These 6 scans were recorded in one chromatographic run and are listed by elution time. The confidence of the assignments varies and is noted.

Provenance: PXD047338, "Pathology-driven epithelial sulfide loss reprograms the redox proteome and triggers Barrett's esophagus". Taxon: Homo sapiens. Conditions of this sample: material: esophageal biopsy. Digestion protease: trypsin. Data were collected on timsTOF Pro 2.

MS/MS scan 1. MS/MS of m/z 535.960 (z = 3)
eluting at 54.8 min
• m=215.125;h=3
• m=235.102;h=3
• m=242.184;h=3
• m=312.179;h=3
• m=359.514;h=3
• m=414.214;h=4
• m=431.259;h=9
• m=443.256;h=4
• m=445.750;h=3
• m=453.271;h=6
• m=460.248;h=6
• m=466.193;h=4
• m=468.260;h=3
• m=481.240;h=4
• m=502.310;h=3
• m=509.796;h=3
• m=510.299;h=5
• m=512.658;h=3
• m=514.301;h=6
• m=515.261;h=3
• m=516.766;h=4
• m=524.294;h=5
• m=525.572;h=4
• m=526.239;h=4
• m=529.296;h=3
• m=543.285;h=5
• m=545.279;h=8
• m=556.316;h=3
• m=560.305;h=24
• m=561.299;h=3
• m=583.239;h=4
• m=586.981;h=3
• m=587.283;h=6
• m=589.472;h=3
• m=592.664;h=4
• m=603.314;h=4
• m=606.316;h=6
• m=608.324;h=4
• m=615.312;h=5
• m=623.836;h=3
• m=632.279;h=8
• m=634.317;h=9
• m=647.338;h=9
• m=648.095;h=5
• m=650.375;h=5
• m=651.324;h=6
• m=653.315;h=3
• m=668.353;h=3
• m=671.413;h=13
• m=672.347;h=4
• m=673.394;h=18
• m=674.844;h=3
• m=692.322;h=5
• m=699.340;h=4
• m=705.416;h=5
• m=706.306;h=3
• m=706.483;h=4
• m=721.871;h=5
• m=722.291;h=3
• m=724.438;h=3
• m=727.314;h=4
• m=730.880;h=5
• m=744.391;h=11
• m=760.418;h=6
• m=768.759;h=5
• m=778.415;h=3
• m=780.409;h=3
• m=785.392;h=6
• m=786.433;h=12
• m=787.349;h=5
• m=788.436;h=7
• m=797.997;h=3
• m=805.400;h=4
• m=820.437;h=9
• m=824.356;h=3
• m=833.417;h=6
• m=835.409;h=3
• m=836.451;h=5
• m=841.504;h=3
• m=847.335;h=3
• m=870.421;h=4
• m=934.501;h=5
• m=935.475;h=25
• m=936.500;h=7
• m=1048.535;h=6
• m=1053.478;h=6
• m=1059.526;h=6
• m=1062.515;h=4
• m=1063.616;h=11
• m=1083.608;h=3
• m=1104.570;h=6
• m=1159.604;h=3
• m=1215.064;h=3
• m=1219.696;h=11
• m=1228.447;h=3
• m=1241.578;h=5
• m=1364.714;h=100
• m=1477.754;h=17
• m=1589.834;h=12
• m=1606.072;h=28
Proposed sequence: KIATEKDFLEAVNK 0.99
Peak labels: [(242.184, "b2"), (431.259, "y4"), (543.285, "y5-NH3"), (560.305, "y5"), (615.312, "b11-NH3 2+"), (623.836, "b11 2+"), (647.338, "y11 2+"), (671.413, "b6"), (673.394, "y6"), (721.871, "b13-NH3 2+"), (730.880, "y13-NH3 2+"), (786.433, "b7"), (935.475, "y8"), (1364.714, "y12")]

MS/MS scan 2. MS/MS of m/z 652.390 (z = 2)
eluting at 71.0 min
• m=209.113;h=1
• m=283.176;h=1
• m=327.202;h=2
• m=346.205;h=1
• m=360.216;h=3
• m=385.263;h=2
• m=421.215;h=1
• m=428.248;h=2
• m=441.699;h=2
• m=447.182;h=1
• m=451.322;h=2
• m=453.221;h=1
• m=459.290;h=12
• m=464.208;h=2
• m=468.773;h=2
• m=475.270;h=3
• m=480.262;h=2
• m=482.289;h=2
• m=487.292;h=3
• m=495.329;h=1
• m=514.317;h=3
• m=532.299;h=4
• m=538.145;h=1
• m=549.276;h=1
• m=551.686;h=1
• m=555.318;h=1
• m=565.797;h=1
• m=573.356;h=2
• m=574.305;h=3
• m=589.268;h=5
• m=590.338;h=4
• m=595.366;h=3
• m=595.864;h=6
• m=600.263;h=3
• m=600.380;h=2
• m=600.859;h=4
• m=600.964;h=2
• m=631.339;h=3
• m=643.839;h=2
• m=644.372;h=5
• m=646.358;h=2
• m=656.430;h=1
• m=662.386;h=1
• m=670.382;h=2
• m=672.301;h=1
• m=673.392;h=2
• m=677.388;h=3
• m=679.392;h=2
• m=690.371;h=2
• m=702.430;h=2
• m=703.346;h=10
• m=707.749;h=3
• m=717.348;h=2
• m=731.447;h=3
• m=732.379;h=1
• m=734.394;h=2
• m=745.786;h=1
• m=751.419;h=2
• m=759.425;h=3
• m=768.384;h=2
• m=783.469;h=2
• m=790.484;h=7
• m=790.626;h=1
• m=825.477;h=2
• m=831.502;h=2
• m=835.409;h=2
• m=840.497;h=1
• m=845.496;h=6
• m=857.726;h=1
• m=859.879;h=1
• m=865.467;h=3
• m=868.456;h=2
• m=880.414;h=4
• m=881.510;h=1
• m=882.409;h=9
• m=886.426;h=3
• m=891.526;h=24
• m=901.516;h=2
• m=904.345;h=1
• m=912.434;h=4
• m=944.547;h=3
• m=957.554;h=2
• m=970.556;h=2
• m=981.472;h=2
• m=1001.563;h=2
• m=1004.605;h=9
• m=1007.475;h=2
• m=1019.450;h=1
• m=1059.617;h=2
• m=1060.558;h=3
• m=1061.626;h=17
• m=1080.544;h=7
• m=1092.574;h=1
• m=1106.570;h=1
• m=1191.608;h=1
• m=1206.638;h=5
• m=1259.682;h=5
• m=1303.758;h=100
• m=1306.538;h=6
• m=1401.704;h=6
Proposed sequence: NKGITIFAVGVGK 0.99
Peak labels: [(327.202, "internal AVGV"), (360.216, "y4"), (459.290, "y5"), (595.366, "y12 2+"), (677.388, "y7"), (790.484, "y8"), (845.496, "b8"), (891.526, "y9"), (944.547, "b9"), (1001.563, "b10"), (1004.605, "y10"), (1061.626, "y11"), (1303.758, "precursor")]

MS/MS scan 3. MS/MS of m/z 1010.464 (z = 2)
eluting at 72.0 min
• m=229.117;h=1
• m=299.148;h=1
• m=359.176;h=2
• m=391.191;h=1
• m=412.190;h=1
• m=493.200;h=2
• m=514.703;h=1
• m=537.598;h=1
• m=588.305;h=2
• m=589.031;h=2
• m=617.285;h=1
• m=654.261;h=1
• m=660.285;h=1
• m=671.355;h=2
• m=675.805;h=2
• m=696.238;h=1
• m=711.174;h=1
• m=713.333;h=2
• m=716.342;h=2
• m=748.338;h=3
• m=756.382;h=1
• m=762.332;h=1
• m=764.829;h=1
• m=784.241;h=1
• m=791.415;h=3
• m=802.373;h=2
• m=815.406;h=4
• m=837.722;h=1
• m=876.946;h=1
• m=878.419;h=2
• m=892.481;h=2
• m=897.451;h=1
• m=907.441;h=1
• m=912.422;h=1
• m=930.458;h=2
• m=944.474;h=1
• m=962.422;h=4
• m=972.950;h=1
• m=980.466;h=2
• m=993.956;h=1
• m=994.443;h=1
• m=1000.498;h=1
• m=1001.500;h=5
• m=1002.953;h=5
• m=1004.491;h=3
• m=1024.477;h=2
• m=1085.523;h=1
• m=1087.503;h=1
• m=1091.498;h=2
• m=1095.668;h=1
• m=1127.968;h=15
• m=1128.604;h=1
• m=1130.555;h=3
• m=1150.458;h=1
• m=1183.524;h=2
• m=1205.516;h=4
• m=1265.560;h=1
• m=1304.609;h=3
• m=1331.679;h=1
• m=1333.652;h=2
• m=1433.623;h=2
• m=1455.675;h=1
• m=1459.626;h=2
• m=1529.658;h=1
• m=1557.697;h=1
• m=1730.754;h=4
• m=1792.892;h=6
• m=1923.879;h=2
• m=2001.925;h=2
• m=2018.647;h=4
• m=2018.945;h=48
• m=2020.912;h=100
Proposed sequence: VESSALEVDQDVLDEESR 0.90
Peak labels: [(229.117, "b2"), (391.191, "y3"), (716.342, "b7"), (748.338, "y6"), (815.406, "b8"), (912.422, "b9-H2O"), (930.458, "b9"), (962.422, "y8"), (1205.516, "y10"), (1304.609, "y11"), (1433.623, "y12"), (1529.658, "y13-NH3")]

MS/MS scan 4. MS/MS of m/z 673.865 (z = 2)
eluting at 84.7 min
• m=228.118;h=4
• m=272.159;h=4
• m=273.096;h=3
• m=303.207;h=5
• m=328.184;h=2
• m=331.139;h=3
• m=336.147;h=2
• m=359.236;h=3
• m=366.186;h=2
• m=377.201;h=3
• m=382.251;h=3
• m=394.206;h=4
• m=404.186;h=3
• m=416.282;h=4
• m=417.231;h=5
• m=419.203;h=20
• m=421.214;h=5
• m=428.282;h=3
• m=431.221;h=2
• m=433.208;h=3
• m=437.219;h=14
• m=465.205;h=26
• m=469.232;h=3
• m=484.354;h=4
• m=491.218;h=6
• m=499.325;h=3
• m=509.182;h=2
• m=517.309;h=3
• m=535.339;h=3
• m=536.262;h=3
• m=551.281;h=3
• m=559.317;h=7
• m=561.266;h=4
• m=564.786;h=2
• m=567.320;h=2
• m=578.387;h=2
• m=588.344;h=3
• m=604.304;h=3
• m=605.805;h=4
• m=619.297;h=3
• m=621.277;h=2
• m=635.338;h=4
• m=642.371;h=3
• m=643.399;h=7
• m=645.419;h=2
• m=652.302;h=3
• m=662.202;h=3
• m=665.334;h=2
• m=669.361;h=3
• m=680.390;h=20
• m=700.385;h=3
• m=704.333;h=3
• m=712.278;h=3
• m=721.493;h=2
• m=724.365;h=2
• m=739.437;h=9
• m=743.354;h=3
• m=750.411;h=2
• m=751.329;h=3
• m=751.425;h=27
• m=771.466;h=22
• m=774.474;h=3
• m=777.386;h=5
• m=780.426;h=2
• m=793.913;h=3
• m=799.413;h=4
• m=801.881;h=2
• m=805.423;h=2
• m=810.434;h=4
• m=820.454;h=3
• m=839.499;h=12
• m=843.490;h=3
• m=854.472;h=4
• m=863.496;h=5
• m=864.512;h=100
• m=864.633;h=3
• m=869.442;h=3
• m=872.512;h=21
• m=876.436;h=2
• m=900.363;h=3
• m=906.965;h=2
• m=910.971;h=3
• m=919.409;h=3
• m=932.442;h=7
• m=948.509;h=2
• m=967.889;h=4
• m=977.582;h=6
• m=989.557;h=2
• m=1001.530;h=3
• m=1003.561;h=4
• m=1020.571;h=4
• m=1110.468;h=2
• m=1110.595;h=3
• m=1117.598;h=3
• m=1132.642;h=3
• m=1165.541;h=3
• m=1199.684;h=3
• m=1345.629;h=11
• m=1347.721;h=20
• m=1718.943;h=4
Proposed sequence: VDLM[Oxidation]TGALILER 0.90
Peak labels: [(328.184, "b3"), (771.466, "y7"), (872.512, "y8"), (1001.530, "y9-H2O")]

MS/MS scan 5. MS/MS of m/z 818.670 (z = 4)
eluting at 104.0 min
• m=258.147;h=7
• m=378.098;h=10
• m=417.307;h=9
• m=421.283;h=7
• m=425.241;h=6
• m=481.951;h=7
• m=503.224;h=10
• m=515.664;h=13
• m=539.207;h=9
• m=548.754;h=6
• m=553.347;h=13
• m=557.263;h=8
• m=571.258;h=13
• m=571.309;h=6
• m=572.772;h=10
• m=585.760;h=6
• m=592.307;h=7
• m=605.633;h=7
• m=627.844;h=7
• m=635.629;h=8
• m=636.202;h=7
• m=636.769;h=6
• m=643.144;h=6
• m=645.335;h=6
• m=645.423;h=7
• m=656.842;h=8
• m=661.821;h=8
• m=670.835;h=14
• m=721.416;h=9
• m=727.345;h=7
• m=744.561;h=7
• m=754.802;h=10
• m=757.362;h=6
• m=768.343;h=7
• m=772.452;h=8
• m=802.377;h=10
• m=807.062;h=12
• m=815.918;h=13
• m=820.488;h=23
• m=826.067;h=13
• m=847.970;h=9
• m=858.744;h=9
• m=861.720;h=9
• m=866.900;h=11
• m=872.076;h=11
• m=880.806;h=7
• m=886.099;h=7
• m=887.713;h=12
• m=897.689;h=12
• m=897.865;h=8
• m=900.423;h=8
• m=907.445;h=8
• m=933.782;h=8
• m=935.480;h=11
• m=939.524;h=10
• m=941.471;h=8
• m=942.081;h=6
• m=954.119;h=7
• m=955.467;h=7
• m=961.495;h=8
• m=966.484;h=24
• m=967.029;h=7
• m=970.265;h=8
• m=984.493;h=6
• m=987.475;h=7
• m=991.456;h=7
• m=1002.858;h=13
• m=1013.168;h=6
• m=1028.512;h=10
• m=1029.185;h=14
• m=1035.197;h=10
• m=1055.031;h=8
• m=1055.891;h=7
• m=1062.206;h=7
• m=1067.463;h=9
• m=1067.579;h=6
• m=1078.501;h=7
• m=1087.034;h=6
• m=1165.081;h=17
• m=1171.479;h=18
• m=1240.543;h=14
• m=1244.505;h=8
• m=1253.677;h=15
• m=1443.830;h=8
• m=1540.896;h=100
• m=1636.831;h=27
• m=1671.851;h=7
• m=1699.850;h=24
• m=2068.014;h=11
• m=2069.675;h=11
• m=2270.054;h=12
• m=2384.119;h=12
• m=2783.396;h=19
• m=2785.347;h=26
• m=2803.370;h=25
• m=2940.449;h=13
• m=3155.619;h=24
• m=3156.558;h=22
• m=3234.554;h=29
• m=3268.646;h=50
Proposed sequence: FGRDM[Oxidation]ETIGFAVYEVPPELVGQPAVHLKR 0.60
Peak labels: [(481.951, "y13 3+"), (503.224, "b9-H2O 2+"), (553.347, "y4"), (585.760, "b10 2+"), (661.821, "b12-H2O 2+"), (820.488, "y15 2+"), (1443.830, "y13"), (1540.896, "y14")]

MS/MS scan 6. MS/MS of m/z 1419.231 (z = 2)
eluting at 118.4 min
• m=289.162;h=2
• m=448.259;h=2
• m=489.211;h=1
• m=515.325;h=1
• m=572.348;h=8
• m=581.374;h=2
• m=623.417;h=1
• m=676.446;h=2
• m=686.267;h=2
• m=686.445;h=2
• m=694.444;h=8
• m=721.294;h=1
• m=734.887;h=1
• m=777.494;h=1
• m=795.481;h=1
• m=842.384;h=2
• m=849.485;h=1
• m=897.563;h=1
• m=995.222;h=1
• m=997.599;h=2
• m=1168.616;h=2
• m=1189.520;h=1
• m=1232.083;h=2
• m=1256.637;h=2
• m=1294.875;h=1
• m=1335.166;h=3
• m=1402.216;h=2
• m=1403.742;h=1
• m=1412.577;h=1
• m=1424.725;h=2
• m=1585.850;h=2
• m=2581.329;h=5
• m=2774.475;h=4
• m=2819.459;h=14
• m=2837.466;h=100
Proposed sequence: AVSPLLLTTTNSSEGLSM[Oxidation]GNYIGLINR 0.60
Peak labels: [(289.162, "y2"), (515.325, "y4"), (572.348, "y5"), (581.374, "b6"), (676.446, "b7-H2O"), (694.444, "b7"), (777.494, "b8-H2O"), (997.599, "b10"), (2837.466, "precursor")]